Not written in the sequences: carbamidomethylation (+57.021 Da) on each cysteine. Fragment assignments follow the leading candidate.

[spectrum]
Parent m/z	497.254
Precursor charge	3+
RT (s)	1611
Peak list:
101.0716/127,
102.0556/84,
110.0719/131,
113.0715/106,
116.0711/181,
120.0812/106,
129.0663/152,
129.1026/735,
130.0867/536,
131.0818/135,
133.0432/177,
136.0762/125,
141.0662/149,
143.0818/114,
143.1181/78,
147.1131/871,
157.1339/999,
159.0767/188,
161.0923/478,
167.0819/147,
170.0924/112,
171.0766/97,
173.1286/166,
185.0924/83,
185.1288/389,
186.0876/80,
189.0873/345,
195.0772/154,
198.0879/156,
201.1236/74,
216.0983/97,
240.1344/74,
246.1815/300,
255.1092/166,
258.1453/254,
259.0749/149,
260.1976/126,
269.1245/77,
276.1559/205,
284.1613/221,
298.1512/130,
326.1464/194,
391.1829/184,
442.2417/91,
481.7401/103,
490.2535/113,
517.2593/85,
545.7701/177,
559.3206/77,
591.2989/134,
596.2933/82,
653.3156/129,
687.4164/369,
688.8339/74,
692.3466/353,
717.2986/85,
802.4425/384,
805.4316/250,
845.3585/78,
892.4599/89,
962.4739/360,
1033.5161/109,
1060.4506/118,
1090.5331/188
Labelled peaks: 102.0556: E immonium, 129.1026: y(1)-H2O, 130.0867: y(1)-NH3, 133.0432: C(cam) immonium, 147.1131: y(1), 157.1339: a(2), 185.1288: b(2), 186.0876: internal AGG, 198.0879: internal GGT-H2O, 216.0983: internal GGT, 246.1815: y(2), 442.2417: internal GRVE, 481.7401: y(8)^2, 517.2593: y(9)^2, 545.7701: y(10)^2, 596.2933: y(11)^2, 653.3156: y(13)^2, 687.4164: y(6), 688.8339: y(14)^2, 802.4425: y(7), 962.4739: y(8), 1033.5161: y(9), 1090.5331: y(10)
What it could be:
1) LAGGTGACN[Deamidated]GRVEVK | 0.99
Mods: deamidation on N9
Molecular formula: C60H104N20O22S
Cleavages seen: 10 of 14
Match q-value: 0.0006
From protein: CD5 molecule like (CD5L, A0A9L0TP99)
Location: 174-188
Residues the ladder does not order: G10-E13

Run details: The sample is from Equus caballus. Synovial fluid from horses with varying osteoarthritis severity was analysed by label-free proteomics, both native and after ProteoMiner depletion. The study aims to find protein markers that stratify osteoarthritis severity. Sample details: material: synovial fluid; extract: ProteoMiner depleted. Proteins were proteolysed with trypsin. Recorded on Q Exactive.